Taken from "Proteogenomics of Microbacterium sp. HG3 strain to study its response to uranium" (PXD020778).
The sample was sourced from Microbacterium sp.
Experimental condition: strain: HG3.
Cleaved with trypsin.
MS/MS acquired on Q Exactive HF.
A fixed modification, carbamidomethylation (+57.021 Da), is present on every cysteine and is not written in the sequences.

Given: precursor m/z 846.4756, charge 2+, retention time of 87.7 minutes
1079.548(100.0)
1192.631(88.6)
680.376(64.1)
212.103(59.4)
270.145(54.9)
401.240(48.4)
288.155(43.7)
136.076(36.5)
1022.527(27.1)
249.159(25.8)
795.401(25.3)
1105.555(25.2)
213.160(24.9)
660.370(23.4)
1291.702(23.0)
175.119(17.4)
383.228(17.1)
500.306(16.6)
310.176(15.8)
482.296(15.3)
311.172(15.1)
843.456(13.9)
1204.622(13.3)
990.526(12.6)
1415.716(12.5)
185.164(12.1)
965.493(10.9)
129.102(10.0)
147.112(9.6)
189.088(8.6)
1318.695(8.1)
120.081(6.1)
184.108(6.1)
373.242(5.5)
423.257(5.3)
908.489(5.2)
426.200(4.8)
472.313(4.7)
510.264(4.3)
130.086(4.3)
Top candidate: TSVLVIGGGIN(deam)GISTFR
Match probability: 99%
Modifications: deamidation on N11 | Formula: C75H126N20O24 | Precursor error: +6.7 ppm | Matched intensity: 66% | Cleavages seen: 11 of 16 | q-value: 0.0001
Assignments:
y1: 175.12
y4: 510.26
y6: 680.38
y7: 795.40
y8: 908.49
y10: 1022.53
y11: 1079.55
y12: 1192.63
y13: 1291.70
b2: 189.09
b3: 288.16
b4: 401.24
b5: 500.31
b3-H2O: 270.15
b4-H2O: 383.23
b5-H2O: 482.30
a4: 373.24
a5: 472.31
int(VL-CO): 185.16
int(VL): 213.16
F immonium: 120.08